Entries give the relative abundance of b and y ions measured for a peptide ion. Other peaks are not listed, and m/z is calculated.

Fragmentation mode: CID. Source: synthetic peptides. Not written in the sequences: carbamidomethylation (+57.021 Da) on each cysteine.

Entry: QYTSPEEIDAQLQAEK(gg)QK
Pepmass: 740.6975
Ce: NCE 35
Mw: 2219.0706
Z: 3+
data:
  - [259.158, 2, "y3²⁺"]
  - [275.171, 5, "y2"]
  - [292.129, 4, "b2"]
  - [359.198, 3, "y5²⁺"]
  - [393.177, 2, "b3"]
  - [423.227, 3, "y6²⁺"]
  - [480.209, 12, "b4"]
  - [517.309, 28, "y3"]
  - [543.799, 3, "y8²⁺"]
  - [577.262, 3, "b5"]
  - [579.317, 16, "y9²⁺"]
  - [636.831, 13, "y10²⁺"]
  - [646.352, 27, "y4"]
  - [693.373, 18, "y11²⁺"]
  - [706.304, 5, "b6"]
  - [717.389, 29, "y5"]
  - [757.894, 7, "y12²⁺"]
  - [822.415, 5, "y13²⁺"]
  - [835.347, 4, "b7"]
  - [845.448, 54, "y6"]
  - [870.942, 100, "y14²⁺"]
  - [914.458, 32, "y15²⁺"]
  - [948.431, 2, "b8"]
  - [958.532, 19, "y7"]
  - [964.982, 44, "y16²⁺"]
  - [973.461, 16, "b16²⁺"]
  - [1046.513, 4, "y17²⁺"]
  - [1086.590, 3, "y8"]
  - [1134.495, 2, "b10"]
  - [1157.627, 1, "y9"]
  - [1262.554, 3, "b11"]
  - [1272.654, 3, "y10"]

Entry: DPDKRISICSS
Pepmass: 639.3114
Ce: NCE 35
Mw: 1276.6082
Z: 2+
data:
  - [328.114, 1, "b3"]
  - [353.113, 3, "y3"]
  - [475.758, 23, "y8²⁺"]
  - [533.271, 6, "y9²⁺"]
  - [543.274, 4, "b9²⁺"]
  - [581.798, 100, "y10²⁺"]
  - [586.790, 9, "b10²⁺"]
  - [612.310, 3, "b5"]
  - [725.394, 1, "b6"]
  - [812.426, 1, "b7"]
  - [822.414, 2, "y7"]
  - [925.510, 4, "b8"]
  - [950.509, 3, "y8"]

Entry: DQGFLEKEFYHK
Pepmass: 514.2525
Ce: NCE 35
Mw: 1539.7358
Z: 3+
data:
  - [244.093, 6, "b2"]
  - [301.114, 1, "b3"]
  - [426.224, 2, "y6²⁺"]
  - [447.235, 2, "y3"]
  - [448.183, 1, "b4"]
  - [490.745, 2, "y7²⁺"]
  - [547.287, 4, "y8²⁺"]
  - [547.761, 3, "b9²⁺"]
  - [594.303, 2, "y4"]
  - [620.822, 3, "y9²⁺"]
  - [649.332, 100, "y10²⁺"]
  - [697.822, 2, "b11²⁺"]
  - [723.346, 1, "y5"]

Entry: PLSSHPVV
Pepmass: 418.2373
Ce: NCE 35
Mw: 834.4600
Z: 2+
data:
  - [211.144, 15, "b2"]
  - [298.176, 2, "b3"]
  - [310.164, 5, "b6²⁺"]
  - [314.207, 26, "y3"]
  - [359.698, 100, "b7²⁺"]
  - [369.711, 1, "y7²⁺"]
  - [451.266, 1, "y4"]
  - [522.267, 29, "b5"]
  - [538.298, 2, "y5"]
  - [619.320, 1, "b6"]
  - [625.330, 51, "y6"]
  - [718.388, 3, "b7"]
  - [738.414, 8, "y7"]

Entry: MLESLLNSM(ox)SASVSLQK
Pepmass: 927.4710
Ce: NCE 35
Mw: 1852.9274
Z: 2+
data:
  - [275.171, 4, "y2"]
  - [374.174, 4, "b3"]
  - [388.255, 10, "y3"]
  - [461.206, 5, "b4"]
  - [475.287, 100, "y4"]
  - [574.356, 31, "y5"]
  - [584.287, 2, "y11²⁺"]
  - [640.829, 1, "y12²⁺"]
  - [661.388, 48, "y6"]
  - [687.375, 26, "b6"]
  - [697.371, 1, "y13²⁺"]
  - [732.425, 18, "y7"]
  - [740.887, 6, "y14²⁺"]
  - [801.417, 12, "b7"]
  - [805.409, 11, "y15²⁺"]
  - [819.457, 34, "y8"]
  - [861.951, 3, "y16²⁺"]
  - [888.450, 11, "b8"]
  - [966.492, 21, "y9"]
  - [1035.485, 12, "b9"]
  - [1053.525, 43, "y10"]
  - [1122.517, 8, "b10"]
  - [1167.567, 84, "y11"]
  - [1193.554, 20, "b11"]
  - [1280.651, 67, "y12"]
  - [1379.655, 32, "b13"]
  - [1393.736, 7, "y13"]
  - [1466.687, 6, "b14"]
  - [1480.768, 11, "y14"]
  - [1579.771, 4, "b15"]
  - [1609.810, 1, "y15"]
  - [1707.829, 6, "b16"]

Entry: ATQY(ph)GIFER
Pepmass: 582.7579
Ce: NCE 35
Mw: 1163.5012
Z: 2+
data:
  - [173.092, 2, "b2"]
  - [175.119, 3, "y1"]
  - [282.661, 5, "y4²⁺"]
  - [301.151, 2, "b3"]
  - [304.162, 14, "y2"]
  - [451.230, 58, "y3"]
  - [496.716, 100, "y7²⁺"]
  - [544.180, 27, "b4"]
  - [547.239, 21, "y8²⁺"]
  - [564.314, 34, "y4"]
  - [601.202, 3, "b5"]
  - [621.336, 41, "y5"]
  - [714.286, 15, "b6"]
  - [861.354, 9, "b7"]
  - [864.365, 38, "y6"]
  - [990.397, 12, "b8"]
  - [992.424, 8, "y7"]

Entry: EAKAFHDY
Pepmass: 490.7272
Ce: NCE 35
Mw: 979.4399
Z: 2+
data:
  - [182.081, 27, "y1"]
  - [200.613, 2, "b4²⁺"]
  - [201.087, 2, "b2"]
  - [297.108, 30, "y2"]
  - [329.182, 2, "b3"]
  - [342.677, 5, "b6²⁺"]
  - [390.687, 100, "y6²⁺"]
  - [400.219, 66, "b4"]
  - [426.206, 34, "y7²⁺"]
  - [434.167, 18, "y3"]
  - [547.287, 4, "b5"]
  - [581.235, 13, "y4"]
  - [652.273, 24, "y5"]
  - [684.346, 18, "b6"]
  - [780.367, 9, "y6"]
  - [799.373, 22, "b7"]

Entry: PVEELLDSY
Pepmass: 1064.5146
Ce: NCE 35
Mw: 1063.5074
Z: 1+
data:
  - [326.171, 9, "b3"]
  - [455.214, 25, "b4"]
  - [568.298, 49, "b5"]
  - [610.308, 4, "y5"]
  - [681.382, 54, "b6"]
  - [739.351, 4, "y6"]
  - [796.409, 100, "b7"]
  - [868.393, 4, "y7"]
  - [883.441, 67, "b8"]

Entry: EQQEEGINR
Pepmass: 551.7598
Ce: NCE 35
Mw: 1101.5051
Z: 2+
data:
  - [175.119, 6, "y1"]
  - [258.108, 14, "b2"]
  - [289.162, 100, "y2"]
  - [402.246, 8, "y3"]
  - [423.209, 24, "y7²⁺"]
  - [459.267, 92, "y4"]
  - [487.239, 5, "y8²⁺"]
  - [515.210, 3, "b4"]
  - [588.310, 53, "y5"]
  - [644.252, 3, "b5"]
  - [701.274, 2, "b6"]
  - [717.353, 37, "y6"]
  - [814.358, 3, "b7"]
  - [845.411, 19, "y7"]

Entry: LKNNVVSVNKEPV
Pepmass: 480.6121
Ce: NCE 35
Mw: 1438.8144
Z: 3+
data:
  - [215.139, 34, "y2"]
  - [242.186, 4, "b2"]
  - [285.174, 16, "b5²⁺"]
  - [293.663, 1, "y5²⁺"]
  - [334.708, 52, "b6²⁺"]
  - [343.198, 13, "y6²⁺"]
  - [344.182, 2, "y3"]
  - [356.229, 2, "b3"]
  - [378.224, 11, "b7²⁺"]
  - [386.714, 34, "y7²⁺"]
  - [427.758, 29, "b8²⁺"]
  - [436.248, 26, "y8²⁺"]
  - [470.272, 3, "b4"]
  - [472.277, 10, "y4"]
  - [548.827, 9, "b10²⁺"]
  - [569.341, 35, "b5"]
  - [586.320, 61, "y5"]
  - [599.825, 4, "y11²⁺"]
  - [613.349, 100, "b11²⁺"]
  - [661.875, 35, "b12²⁺"]
  - [663.872, 2, "y12²⁺"]
  - [668.409, 26, "b6"]
  - [685.388, 15, "y6"]
  - [755.441, 15, "b7"]
  - [772.420, 91, "y7"]
  - [854.509, 2, "b8"]
  - [871.488, 9, "y8"]

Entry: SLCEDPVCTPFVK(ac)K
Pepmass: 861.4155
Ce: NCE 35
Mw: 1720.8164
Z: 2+
data:
  - [317.218, 11, "y2"]
  - [361.154, 5, "b3"]
  - [416.287, 5, "y3"]
  - [490.197, 4, "b4"]
  - [559.307, 4, "y9²⁺"]
  - [563.355, 1, "y4"]
  - [605.224, 22, "b5"]
  - [616.821, 2, "y10²⁺"]
  - [660.408, 40, "y5"]
  - [761.456, 72, "y6"]
  - [801.345, 20, "b7"]
  - [921.486, 33, "y7"]
  - [961.375, 14, "b8"]
  - [1020.555, 4, "y8"]
  - [1062.423, 23, "b9"]
  - [1117.607, 100, "y9"]
  - [1232.634, 29, "y10"]
  - [1306.544, 5, "b11"]
  - [1361.677, 13, "y11"]
  - [1405.613, 13, "b12"]
  - [1521.708, 2, "y12"]
  - [1575.718, 11, "b13"]

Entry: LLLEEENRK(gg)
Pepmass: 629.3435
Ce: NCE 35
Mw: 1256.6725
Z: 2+
data:
  - [227.175, 24, "b2"]
  - [261.156, 9, "y1"]
  - [340.259, 9, "b3"]
  - [395.196, 2, "y5²⁺"]
  - [417.257, 11, "y2"]
  - [469.302, 13, "b4"]
  - [499.269, 4, "b8²⁺"]
  - [516.259, 100, "y7²⁺"]
  - [531.300, 26, "y3"]
  - [572.801, 32, "y8²⁺"]
  - [598.345, 16, "b5"]
  - [660.342, 24, "y4"]
  - [727.387, 9, "b6"]
  - [789.385, 56, "y5"]
  - [841.430, 5, "b7"]
  - [918.428, 46, "y6"]
  - [997.531, 20, "b8"]
  - [1031.512, 34, "y7"]

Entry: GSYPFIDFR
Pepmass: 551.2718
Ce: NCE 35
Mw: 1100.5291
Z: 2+
data:
  - [308.124, 9, "b3"]
  - [322.187, 14, "y2"]
  - [397.713, 46, "y6²⁺"]
  - [405.177, 2, "b4"]
  - [437.214, 10, "y3"]
  - [479.245, 46, "y7²⁺"]
  - [665.329, 8, "b6"]
  - [697.367, 4, "y5"]
  - [780.356, 5, "b7"]
  - [794.420, 100, "y6"]
  - [927.425, 1, "b8"]
  - [957.483, 3, "y7"]

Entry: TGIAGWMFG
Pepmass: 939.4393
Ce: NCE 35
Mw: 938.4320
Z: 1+
data:
  - [354.148, 3, "y3"]
  - [400.219, 1, "b5"]
  - [540.228, 10, "y4"]
  - [586.298, 48, "b6"]
  - [597.249, 9, "y5"]
  - [668.286, 16, "y6"]
  - [717.339, 87, "b7"]
  - [781.370, 6, "y7"]
  - [838.392, 2, "y8"]
  - [864.407, 100, "b8"]